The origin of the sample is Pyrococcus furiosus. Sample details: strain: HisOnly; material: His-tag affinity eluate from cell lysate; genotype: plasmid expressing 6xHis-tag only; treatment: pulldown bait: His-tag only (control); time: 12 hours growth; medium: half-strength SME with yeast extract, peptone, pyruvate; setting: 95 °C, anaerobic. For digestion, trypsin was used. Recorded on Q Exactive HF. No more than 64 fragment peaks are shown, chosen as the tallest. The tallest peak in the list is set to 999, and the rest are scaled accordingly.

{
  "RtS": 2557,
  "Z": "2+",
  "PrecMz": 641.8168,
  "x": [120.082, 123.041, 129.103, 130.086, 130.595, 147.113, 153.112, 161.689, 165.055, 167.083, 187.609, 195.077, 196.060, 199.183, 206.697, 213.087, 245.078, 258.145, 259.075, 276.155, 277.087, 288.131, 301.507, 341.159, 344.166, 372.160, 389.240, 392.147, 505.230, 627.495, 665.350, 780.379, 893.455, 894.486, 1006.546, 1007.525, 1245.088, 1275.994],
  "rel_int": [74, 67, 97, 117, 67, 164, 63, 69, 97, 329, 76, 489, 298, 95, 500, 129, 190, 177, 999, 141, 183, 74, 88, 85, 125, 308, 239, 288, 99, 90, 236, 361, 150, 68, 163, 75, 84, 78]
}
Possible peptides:
1) EM[+15.9949]LIDEFLEK, probability 0.99
PTMs: oxidation on M2
Share of listed intensity explained: 59%
Bond coverage: 7 of 9
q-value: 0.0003
Species: Pyrococcus furiosus
Assignments:
259.075  b2-H2O
780.379  y6
372.160  b3-H2O
392.147  internal-DEF
389.240  y3
665.350  y5
245.078  internal-DE
277.087  b2
258.145  y2-H2O
147.113  y1
1006.546  y8
893.455  y7
276.155  y2
213.087  b2-CH4SO
130.086  y1-NH3
505.230  internal-IDEF
129.103  y1-H2O
120.082  immonium F